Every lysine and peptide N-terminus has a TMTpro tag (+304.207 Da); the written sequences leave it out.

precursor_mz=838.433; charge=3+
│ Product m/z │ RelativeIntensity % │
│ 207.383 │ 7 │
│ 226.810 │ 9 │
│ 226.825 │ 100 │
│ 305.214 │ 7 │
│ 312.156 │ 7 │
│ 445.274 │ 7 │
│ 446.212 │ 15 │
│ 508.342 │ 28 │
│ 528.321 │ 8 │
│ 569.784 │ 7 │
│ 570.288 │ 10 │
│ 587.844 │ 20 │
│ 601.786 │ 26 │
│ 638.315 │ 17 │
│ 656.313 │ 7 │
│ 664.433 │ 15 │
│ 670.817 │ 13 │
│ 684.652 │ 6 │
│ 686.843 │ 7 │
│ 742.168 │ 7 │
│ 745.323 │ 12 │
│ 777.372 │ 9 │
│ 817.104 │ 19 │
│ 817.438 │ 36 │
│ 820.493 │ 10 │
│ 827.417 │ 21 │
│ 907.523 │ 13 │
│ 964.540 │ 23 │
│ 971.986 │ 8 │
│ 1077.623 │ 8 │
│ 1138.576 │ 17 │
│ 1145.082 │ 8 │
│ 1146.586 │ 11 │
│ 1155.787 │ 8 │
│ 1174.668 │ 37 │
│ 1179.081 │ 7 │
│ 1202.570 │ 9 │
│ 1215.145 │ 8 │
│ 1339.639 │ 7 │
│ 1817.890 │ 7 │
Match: GM(+15.99)HMNPVDHPLGGGEGVGK (50%); alternatively GMHM(+15.99)NPVDHPLGGGEGVGK (50%)
The site of the modification is ambiguous.
Observed mass: 2512.277 Da
Peak assignments for the first candidate: 305.21 (whole tag), 312.16 (int PVD), 445.27 (b2-CH4SO), 446.21 (b5++), 508.34 (y2), 587.84 (y10++), 601.79 (b8++), 664.43 (y4), 777.37 (b4), 817.10 (precursor-CH4SO+++), 817.44 (precursor-CH4SO+++ isotope), 827.42 (b5-CH4SO), 907.52 (y7), 964.54 (y8), 1077.62 (y9), 1174.67 (y10), 1202.57 (b8), 1339.64 (b9)

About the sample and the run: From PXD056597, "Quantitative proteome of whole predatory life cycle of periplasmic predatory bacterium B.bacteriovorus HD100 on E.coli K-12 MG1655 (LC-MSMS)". Sample organism: Bdellovibrio bacteriovorus HD100. The study measures the proteome of the predatory bacterium Bdellovibrio bacteriovorus HD100 across its whole predatory life cycle on Escherichia coli K-12 MG1655 prey, sampling from 15 min to 7 h after mixing, plus attack-phase predator and prey-only controls. Each biological replicate (five in total) was TMTpro 18-plex labelled with a pooled reference, then fractionated at high pH before LC-MS/MS. Recorded for this sample: strain: HD100 and K-12 MG1655; material: cell pellet; genotype: wild type; medium: Ca/HEPES buffer. Proteins were proteolysed with trypsin. Analysis was carried out on Orbitrap Fusion Lumos.